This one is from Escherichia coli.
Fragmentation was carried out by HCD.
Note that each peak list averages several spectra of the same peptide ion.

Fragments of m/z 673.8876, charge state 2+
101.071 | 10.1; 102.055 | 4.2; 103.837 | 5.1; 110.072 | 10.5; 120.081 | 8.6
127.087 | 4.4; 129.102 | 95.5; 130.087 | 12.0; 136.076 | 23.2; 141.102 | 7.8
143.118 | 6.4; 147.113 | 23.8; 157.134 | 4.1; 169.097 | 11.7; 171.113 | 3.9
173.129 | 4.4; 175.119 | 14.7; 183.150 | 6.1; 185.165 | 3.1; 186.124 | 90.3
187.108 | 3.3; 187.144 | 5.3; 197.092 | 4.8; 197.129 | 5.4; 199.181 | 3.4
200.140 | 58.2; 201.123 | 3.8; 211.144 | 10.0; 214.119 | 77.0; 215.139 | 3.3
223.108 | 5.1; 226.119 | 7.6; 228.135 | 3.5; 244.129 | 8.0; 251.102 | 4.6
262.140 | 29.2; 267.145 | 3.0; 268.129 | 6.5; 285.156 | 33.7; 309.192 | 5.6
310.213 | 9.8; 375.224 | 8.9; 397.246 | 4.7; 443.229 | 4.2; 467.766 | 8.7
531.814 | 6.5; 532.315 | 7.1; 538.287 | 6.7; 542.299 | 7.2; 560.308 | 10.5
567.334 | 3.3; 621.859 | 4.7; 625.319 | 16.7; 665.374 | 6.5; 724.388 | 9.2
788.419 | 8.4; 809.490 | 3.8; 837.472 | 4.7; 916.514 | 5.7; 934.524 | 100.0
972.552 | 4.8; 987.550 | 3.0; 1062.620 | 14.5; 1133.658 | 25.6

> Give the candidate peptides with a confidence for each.
NVAKPLVSYIDK, 99%

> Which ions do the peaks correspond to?
129.10  y1-18
130.09  y1-17
136.08  imm(Y)
143.12  internal VA-28
147.11  y1
169.10  internal VS-18
171.11  internal VA
183.15  internal PL-28
186.12  a2
187.11  internal VS
197.09  b2-17
200.14  internal AK
211.14  internal PL
214.12  b2
223.11  internal SY-28
244.13  y2-18
251.10  internal SY
262.14  y2
267.15  b3-18
268.13  b3-17
285.16  b3
310.21  internal PLV
375.22  y3
397.25  internal PLVS
467.77  y8^2+
531.81  y9^2+
532.32  y9^2+ isotope
538.29  y4
560.31  internal PLVSY
567.33  y10^2+
625.32  y5
665.37  prec-17^2+
724.39  y6
809.49  b8
837.47  y7
916.51  y8-18
934.52  y8
972.55  b9
1062.62  y9
1133.66  y10

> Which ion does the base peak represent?
The ion y8 accounts for m/z 934.524: the last 8 residues (PLVSYIDK), charge 1+.

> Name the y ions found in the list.
y1, y2, y3, y4, y5, y6, y7, y8, y9 and y10.